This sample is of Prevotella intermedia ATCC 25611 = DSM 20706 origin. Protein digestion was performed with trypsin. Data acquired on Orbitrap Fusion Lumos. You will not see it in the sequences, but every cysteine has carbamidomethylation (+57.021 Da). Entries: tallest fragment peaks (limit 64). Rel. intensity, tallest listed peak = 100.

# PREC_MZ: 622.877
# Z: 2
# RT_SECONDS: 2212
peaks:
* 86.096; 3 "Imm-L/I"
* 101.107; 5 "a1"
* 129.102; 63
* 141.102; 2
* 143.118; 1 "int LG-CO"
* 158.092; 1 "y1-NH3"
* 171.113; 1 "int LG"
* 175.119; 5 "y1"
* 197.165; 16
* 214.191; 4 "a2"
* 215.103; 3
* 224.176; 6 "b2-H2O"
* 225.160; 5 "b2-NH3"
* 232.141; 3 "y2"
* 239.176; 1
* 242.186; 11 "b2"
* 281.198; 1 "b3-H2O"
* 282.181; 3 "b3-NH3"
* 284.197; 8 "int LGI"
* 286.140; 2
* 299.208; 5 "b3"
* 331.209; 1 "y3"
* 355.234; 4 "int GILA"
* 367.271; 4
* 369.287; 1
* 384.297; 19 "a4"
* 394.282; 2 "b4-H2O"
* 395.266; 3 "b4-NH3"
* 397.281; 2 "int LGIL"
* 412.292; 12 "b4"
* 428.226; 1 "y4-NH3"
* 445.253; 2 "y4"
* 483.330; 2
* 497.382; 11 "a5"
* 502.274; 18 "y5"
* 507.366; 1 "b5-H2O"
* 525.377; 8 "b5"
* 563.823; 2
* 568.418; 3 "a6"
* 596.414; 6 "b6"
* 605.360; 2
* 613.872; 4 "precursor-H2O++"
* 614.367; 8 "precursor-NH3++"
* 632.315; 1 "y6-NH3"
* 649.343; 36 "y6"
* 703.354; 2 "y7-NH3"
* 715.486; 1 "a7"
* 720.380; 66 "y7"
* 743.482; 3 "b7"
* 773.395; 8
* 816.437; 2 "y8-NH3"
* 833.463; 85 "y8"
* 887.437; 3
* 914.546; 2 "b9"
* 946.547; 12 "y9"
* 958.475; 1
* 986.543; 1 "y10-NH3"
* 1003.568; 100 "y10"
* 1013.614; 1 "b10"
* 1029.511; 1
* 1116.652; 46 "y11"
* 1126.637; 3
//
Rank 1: KLGILAFGNVGR [99%]
Cleavages seen: 11 of 11
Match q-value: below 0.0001
Order taken from the database: none